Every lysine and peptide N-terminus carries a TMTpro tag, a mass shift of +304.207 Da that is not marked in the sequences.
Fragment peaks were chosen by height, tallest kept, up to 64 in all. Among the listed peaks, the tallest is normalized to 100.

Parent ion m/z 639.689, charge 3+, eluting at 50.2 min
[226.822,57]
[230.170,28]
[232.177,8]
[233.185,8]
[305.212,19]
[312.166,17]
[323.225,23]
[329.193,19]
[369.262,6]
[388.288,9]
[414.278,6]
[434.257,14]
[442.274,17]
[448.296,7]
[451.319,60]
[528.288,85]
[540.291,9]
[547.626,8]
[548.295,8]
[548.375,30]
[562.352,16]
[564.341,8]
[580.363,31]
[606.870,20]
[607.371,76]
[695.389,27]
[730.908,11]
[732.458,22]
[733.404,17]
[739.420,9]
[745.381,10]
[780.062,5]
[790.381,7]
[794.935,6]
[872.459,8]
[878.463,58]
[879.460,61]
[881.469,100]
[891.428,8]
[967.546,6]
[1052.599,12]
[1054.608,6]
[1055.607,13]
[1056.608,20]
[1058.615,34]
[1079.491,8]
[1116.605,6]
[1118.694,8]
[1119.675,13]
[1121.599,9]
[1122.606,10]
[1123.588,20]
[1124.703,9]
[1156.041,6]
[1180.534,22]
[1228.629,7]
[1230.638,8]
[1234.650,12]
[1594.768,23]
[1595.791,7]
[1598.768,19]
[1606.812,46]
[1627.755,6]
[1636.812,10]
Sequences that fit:
  KTGMTFDAQPGR	confident, 99%
Matched intensity: 19%
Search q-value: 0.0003
Observed mass: 1916.045 Da
What each peak is:
ion	m/z
y3	329.19
y5	528.29
y7	790.38
y8	891.43
y10	1079.49
y11	1180.53
b1^2	369.26
b3^2	448.30
b5^2	564.34
b7^2	695.39
b8^2	730.91
b9^2	794.94
y3-17	312.17
intact tag	305.21

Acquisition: Enzyme used for proteolysis: trypsin. Mass spectrometer used: Orbitrap Fusion Lumos.